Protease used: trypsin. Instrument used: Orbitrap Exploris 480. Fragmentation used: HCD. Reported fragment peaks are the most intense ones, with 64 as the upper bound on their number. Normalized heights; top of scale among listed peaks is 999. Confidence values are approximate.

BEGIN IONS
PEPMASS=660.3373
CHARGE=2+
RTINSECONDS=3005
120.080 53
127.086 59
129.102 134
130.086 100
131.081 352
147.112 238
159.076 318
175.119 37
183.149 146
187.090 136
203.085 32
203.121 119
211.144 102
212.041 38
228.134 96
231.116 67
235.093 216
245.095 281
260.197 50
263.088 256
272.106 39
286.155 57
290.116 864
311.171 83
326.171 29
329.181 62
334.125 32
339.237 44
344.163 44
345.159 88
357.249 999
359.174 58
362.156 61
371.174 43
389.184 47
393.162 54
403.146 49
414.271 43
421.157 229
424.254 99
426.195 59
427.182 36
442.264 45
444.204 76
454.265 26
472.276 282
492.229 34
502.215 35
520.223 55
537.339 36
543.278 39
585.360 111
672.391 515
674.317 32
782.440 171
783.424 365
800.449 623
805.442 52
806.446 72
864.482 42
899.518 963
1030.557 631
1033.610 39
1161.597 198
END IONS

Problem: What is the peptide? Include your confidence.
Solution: SAMMVQSLDPIK
Match probability: 0.99

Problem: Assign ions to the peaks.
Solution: 147.112 y1, 260.197 y2, 357.249 y3, 472.276 y4, 585.360 y5, 672.391 y6, 800.449 y7, 899.518 y8, 1030.557 y9, 1161.597 y10, 159.076 b2, 290.116 b3, 421.157 b4, 520.223 b5, 129.102 y1-H2O, 130.086 y1-NH3, 339.237 y3-H2O, 454.265 y4-H2O, 782.440 y7-H2O, 783.424 y7-NH3, 272.106 b3-H2O, 403.146 b4-H2O, 502.215 b5-H2O, 131.081 a2, 393.162 a4, 492.229 a5, 183.149 int PI-CO, 203.085 int AM, 203.121 int MV-CO, 211.144 int PI, 228.134 int VQ, 231.116 int MV, 235.093 int MM-CO, 263.088 int MM, 311.171 int QSL-H2O, 326.171 int LDP, 329.181 int QSL, 334.125 int AMM, 359.174 int MVQ, 362.156 int MMV

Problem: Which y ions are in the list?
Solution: y1, y2, y3, y4, y5, y6, y7, y8, y9 and y10.

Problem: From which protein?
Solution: Uncharacterized protein (LOC100305847, C6SWV3, Glycine max), residues 34 to 45.

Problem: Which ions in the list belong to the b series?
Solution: b2, b3, b4 and b5.

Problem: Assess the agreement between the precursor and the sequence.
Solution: The error is -1.9 ppm relative to the theoretical m/z of 660.3385.